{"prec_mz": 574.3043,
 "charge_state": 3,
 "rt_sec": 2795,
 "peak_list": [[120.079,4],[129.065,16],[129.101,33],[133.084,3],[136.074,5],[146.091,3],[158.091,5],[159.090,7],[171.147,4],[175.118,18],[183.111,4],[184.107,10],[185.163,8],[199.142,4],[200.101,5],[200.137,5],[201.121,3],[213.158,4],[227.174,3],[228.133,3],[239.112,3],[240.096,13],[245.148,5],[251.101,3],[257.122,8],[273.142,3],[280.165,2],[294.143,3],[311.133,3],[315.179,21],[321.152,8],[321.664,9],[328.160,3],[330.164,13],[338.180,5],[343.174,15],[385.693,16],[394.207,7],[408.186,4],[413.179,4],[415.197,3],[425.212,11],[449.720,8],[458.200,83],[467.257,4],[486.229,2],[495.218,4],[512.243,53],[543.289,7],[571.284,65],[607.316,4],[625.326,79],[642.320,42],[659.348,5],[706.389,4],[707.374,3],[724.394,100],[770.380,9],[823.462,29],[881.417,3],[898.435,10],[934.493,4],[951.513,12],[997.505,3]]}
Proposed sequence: (+57.02)-VWDLAQQVVLSSYR (moderate, 75%); alternatively other (very weak, 25%)
Measured neutral mass: 1719.891 Da
Peak labels: 129.101 -> a1; 136.074 -> imm(Y); 158.091 -> y1-NH3; 159.090 -> imm(W); 171.147 -> internal-VV-CO; 175.118 -> y1; 183.111 -> internal-LS-H2O; 185.163 -> internal-VL-CO; 199.142 -> internal-VV; 200.101 -> internal-AQ; 200.137 -> internal-QV-CO; 201.121 -> internal-LS; 213.158 -> internal-VL; 228.133 -> internal-QV; 251.101 -> internal-SY; 257.122 -> internal-QQ; 315.179 -> a2; 321.152 -> y2-NH3; 328.160 -> internal-AQQ; 338.180 -> y2; 343.174 -> b2; 408.186 -> y3-NH3; 415.197 -> internal-WDL; 425.212 -> y3; 458.200 -> b3; 467.257 -> y8-H2O(2+); 486.229 -> internal-WDLA; 495.218 -> y4-NH3; 512.243 -> y4; 543.289 -> a4; 571.284 -> b4; 607.316 -> y5-H2O; 625.326 -> y5; 642.320 -> b5; 706.389 -> y6-H2O; 707.374 -> y6-NH3; 724.394 -> y6; 770.380 -> b6; 823.462 -> y7; 881.417 -> b7-NH3; 898.435 -> b7; 934.493 -> y8-NH3; 951.513 -> y8; 997.505 -> b8

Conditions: Sample source (organism): Homo sapiens. Experimental condition: strain: HepG2; material: cell lysate; genotype: stable expression of FLAG-tagged CAD; treatment: pull-down with bait FLAG-CAD; extract: anti-FLAG M2 affinity purification, on-bead tryptic digest. For digestion, trypsin was used. Fragmentation was carried out by HCD, with Q Exactive as the instrument.